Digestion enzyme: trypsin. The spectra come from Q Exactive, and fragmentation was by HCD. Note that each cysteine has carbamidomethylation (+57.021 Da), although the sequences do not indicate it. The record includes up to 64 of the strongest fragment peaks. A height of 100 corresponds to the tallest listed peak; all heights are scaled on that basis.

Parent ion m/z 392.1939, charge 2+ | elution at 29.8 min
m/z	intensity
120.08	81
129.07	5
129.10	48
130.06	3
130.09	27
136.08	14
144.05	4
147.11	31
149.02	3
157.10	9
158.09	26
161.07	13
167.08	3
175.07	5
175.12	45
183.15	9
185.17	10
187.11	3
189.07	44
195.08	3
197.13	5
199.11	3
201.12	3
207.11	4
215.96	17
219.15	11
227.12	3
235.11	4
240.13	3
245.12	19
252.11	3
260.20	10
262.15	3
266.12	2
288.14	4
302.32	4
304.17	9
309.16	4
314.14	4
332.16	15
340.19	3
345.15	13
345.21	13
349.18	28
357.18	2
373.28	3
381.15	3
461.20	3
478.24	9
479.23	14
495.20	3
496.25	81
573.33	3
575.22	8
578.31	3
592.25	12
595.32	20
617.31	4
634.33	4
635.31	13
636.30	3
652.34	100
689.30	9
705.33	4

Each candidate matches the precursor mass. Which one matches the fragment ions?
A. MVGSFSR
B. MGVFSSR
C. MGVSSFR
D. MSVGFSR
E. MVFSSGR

Answer: B, MGVFSSR.

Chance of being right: 99%
Peak labels: 175.12 -> y1, 262.15 -> y2, 349.18 -> y3, 496.25 -> y4, 595.32 -> y5, 652.34 -> y6, 189.07 -> b2, 288.14 -> b3, 158.09 -> y1-NH3, 245.12 -> y2-NH3, 332.16 -> y3-NH3, 478.24 -> y4-H2O, 479.23 -> y4-NH3, 634.33 -> y6-H2O, 635.31 -> y6-NH3, 161.07 -> a2, 129.10 -> int. GV-CO, 157.10 -> int. GV, 175.07 -> int. SS, 207.11 -> int. FS-CO, 235.11 -> int. FS, 304.17 -> int. GVF, 120.08 -> immonium F